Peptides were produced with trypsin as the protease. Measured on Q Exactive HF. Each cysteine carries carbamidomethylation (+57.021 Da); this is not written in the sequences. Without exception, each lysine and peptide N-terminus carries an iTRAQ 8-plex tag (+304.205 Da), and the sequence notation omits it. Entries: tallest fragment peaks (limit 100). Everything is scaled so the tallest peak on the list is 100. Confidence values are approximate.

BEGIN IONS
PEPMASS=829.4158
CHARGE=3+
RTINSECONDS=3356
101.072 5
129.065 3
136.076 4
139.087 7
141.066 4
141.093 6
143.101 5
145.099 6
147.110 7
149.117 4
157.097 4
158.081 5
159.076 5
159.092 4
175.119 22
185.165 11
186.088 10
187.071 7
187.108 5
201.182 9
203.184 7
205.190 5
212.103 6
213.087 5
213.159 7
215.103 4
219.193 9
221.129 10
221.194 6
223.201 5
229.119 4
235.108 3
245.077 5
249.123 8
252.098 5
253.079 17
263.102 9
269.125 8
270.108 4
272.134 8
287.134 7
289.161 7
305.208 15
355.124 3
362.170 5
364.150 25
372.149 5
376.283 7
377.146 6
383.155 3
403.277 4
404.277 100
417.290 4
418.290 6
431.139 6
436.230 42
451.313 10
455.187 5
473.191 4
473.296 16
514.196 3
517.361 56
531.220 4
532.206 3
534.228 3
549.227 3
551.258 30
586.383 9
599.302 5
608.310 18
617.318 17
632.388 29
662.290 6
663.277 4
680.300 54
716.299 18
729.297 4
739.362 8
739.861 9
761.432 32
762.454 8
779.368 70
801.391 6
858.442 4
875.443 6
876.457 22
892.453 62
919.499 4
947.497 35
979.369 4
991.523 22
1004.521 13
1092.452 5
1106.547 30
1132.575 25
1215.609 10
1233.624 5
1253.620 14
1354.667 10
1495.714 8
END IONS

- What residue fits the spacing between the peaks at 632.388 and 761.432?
  The two peaks differ by 129.044; this matches glutamate (E), residue mass 129.043.

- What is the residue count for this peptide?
  19 residues in total.

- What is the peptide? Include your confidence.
  * VIN[Deamidated]EN[Deamidated]AGQTFDVLVEDFNR (near certain, 99%)

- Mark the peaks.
  101.072	imm. Q
129.065	int(AG)
159.076	int(N[Deamidated]A-28)
175.119	y1
185.165	int(VL-28)
186.088	int(GQ)
187.071	int(N[Deamidated]A)
187.108	int(DV-28)
213.159	int(VL)
215.103	int(DV)
221.129	int(TF-28)
229.119	int(IN[Deamidated])
235.108	int(FD-28)
245.077	int(N[Deamidated]E)
249.123	int(TF)
263.102	int(FD)
269.125	int(GQT-18)
272.134	y2-17
287.134	int(GQT)
289.161	y2
362.170	int(FDV)
364.150	int(TFD)
372.149	int(N[Deamidated]AGQ)
376.283	a1
377.146	int(DFN)
404.277	b1
431.139	int(N[Deamidated]EN[Deamidated]A)
436.230	y3
473.191	int(IN[Deamidated]EN[Deamidated])
517.361	b2
534.228	y4-17
551.258	y4
632.388	b3
662.290	y5-18
663.277	y5-17
680.300	y5
761.432	b4
779.368	y6
858.442	b5-18
876.457	b5
892.453	y7
919.499	a6
947.497	b6
991.523	y8
1004.521	b7
1106.547	y9
1132.575	b8
1215.609	b9-18
1233.624	b9
1253.620	y10
1354.667	y11
1495.714	b11